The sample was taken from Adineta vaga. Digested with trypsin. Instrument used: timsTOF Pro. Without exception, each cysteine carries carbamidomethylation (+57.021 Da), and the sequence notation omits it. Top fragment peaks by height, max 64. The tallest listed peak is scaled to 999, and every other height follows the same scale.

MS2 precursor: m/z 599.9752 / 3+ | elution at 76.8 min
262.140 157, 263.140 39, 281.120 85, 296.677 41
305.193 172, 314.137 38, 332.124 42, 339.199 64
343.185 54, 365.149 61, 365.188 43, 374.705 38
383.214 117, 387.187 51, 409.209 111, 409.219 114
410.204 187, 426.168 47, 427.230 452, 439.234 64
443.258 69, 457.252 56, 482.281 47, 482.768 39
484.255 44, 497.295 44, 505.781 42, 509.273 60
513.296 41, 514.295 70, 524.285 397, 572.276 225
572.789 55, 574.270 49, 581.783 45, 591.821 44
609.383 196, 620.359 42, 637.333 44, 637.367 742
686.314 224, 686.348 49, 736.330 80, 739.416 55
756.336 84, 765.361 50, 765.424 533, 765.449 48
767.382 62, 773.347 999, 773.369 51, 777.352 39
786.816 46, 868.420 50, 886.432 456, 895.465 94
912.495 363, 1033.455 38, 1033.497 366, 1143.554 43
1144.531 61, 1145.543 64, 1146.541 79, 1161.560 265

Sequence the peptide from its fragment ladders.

Precursor record: m/z 599.9752 | charge 3+ | neutral mass 1796.904 Da.

y ions, from the C-terminus, starting at water plus a proton (19.018):
y2 262.140: +243.122 = maybe D + K, or R + S; order not shown
y3 409.209: +147.069 = F
y4 572.276: +163.067 = Y
y5 686.314: +114.038 = N
y6 773.347: +87.033 = S
y7 886.432: +113.085 = L/I
y8 1033.497: +147.065 = F
y9 1161.560: +128.063 = Q
From the final y ion to the full peptide (MH+): 636.35 = a gap of unknown composition

b fragments, read from the N-terminus, starting with one proton (1.007):
b 427.230: +426.223 = a gap of unknown composition
b 524.285: +97.055 = P
b 637.367: +113.082 = L/I
b 765.424: +128.057 = Q
b 912.495: +147.071 = F

These singly charged ions give only part of the sequence: <gap 426.223>PLQFLSNYF<gap 243.122>. L is written for L/I.

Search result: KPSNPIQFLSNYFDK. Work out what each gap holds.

KPSN accounts for the 426.223 gap (calc. 426.223).
DK accounts for the 243.122 gap (calc. 243.122).
The whole peptide comes to 1796.910 Da, against 1796.904 measured.

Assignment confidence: almost certain
What each peak is:
262.140 → y2
374.705 → b7-NH3 2+
383.214 → b7 2+
409.209 → y3
409.219 → b4-H2O
410.204 → b4-NH3
426.168 → YFD internal
427.230 → b4
509.273 → PSNPI internal
513.296 → b9 2+
524.285 → b5
572.276 → y4
637.333 → PSNPIQ internal
637.367 → b6
686.314 → y5
686.348 → y11 2+
765.424 → b7
773.347 → y6
868.420 → y7-H2O
886.432 → y7
895.465 → b8-NH3
912.495 → b8
1033.497 → y8
1143.554 → y9-H2O
1144.531 → y9-NH3
1145.543 → y9-NH3 isotope
1146.541 → y9-NH3 2nd isotope
1161.560 → y9